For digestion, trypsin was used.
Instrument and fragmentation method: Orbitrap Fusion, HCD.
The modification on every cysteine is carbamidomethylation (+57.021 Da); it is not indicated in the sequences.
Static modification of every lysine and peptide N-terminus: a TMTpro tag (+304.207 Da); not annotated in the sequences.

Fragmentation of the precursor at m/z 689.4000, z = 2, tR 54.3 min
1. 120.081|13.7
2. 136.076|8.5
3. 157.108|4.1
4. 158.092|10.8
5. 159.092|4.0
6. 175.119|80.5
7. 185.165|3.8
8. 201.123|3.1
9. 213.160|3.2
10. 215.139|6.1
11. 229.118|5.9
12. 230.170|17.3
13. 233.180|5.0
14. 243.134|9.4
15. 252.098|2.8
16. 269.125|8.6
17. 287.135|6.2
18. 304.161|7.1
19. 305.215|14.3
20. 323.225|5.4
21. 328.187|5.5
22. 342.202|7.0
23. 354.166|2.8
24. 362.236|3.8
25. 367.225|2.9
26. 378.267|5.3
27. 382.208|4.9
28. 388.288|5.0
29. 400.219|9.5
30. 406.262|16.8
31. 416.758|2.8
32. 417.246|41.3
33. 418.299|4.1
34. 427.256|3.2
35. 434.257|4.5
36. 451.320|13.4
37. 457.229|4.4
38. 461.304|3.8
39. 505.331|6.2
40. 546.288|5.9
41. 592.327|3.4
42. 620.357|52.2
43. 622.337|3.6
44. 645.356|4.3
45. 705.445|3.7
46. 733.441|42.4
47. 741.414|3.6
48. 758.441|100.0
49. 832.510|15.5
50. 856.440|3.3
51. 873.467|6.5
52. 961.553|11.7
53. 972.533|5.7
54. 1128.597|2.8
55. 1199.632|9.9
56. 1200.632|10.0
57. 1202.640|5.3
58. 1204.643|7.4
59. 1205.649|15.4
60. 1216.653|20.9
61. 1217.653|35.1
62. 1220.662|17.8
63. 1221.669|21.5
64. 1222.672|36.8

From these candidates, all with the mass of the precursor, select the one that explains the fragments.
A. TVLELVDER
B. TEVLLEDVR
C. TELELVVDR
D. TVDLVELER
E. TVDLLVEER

It is D, TVDLVELER.

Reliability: very strong
Interpreted peaks: 758.441 -> y6, 175.119 -> y1, 620.357 -> b3, 733.441 -> b4, 417.246 -> y3, 406.262 -> b1, 832.510 -> b5, 305.215 -> whole tag, 961.553 -> b6, 158.092 -> y1-NH3, 400.219 -> y3-NH3, 243.134 -> int. EL, 304.161 -> y2, 342.202 -> int. LVE, 873.467 -> y7, 287.135 -> y2-NH3, 505.331 -> b2, 215.139 -> int. EL-CO, 229.118 -> int. DL, 546.288 -> y4, 972.533 -> y8, 328.187 -> int. VDL, 378.267 -> a1, 457.229 -> int. DLVE, 645.356 -> y5, 157.108 -> y1-H2O, 185.165 -> int. LV-CO, 705.445 -> a4, 741.414 -> y6-NH3, 856.440 -> y7-NH3, 213.160 -> int. LV, 427.256 -> int. VDLV, 201.123 -> int. DL-CO